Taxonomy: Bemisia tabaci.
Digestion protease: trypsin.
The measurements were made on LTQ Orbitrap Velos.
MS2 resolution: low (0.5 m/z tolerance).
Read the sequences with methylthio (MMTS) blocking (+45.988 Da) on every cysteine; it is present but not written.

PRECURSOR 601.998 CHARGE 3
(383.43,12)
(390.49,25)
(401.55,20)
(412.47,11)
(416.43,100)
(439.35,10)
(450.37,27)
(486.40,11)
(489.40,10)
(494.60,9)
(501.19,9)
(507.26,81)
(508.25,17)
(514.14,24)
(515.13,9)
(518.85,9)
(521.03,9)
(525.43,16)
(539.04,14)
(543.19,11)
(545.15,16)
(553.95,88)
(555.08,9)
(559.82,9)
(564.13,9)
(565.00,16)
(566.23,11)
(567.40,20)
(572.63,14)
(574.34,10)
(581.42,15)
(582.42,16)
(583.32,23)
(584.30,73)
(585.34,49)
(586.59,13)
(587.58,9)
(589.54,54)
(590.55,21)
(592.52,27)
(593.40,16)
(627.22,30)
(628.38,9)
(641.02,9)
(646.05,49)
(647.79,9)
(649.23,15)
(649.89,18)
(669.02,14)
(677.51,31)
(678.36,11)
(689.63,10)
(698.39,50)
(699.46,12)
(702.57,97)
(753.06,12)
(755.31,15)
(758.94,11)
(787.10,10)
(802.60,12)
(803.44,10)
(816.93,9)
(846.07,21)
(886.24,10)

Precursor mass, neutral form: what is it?
1802.972 Da, found by subtracting 1.00728 from the m/z and multiplying the difference by 3.

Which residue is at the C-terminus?
It is arginine (R).

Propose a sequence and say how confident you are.
(ac)-ASSLILAGMGLAAVGFAGR
Estimated probability: 99%

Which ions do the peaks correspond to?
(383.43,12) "unknown"
(390.49,25) "unknown"
(401.55,20) "unknown"
(412.47,11) "unknown"
(416.43,100) "unknown"
(439.35,10) "unknown"
(450.37,27) "y4"
(486.40,11) "unknown"
(489.40,10) "unknown"
(494.60,9) "unknown"
(501.19,9) "unknown"
(507.26,81) "y5"
(508.25,17) "y5 isotope"
(514.14,24) "b5"
(515.13,9) "b5 isotope"
(518.85,9) "unknown"
(521.03,9) "unknown"
(525.43,16) "y11 2+"
(539.04,14) "unknown"
(543.19,11) "unknown"
(545.15,16) "unknown"
(553.95,88) "y12 2+"
(555.08,9) "unknown"
(559.82,9) "unknown"
(564.13,9) "unknown"
(565.00,16) "unknown"
(566.23,11) "unknown"
(567.40,20) "unknown"
(572.63,14) "unknown"
(574.34,10) "unknown"
(581.42,15) "unknown"
(582.42,16) "unknown"
(583.32,23) "unknown"
(584.30,73) "unknown"
(585.34,49) "unknown"
(586.59,13) "unknown"
(587.58,9) "unknown"
(589.54,54) "y13 2+"
(590.55,21) "unknown"
(592.52,27) "unknown"
(593.40,16) "unknown"
(627.22,30) "b6"
(628.38,9) "b6 isotope"
(641.02,9) "unknown"
(646.05,49) "y14 2+"
(647.79,9) "unknown"
(649.23,15) "unknown"
(649.89,18) "unknown"
(669.02,14) "unknown"
(677.51,31) "y7"
(678.36,11) "y7 isotope"
(689.63,10) "unknown"
(698.39,50) "b7"
(699.46,12) "b7 isotope"
(702.57,97) "y15 2+"
(753.06,12) "unknown"
(755.31,15) "b8"
(758.94,11) "y16 2+"
(787.10,10) "b17 2+"
(802.60,12) "y17 2+"
(803.44,10) "unknown"
(816.93,9) "unknown"
(846.07,21) "y18 2+"
(886.24,10) "unknown"

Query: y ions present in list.
y4, y5, y7, y11, y12, y13, y14, y15, y16, y17 and y18.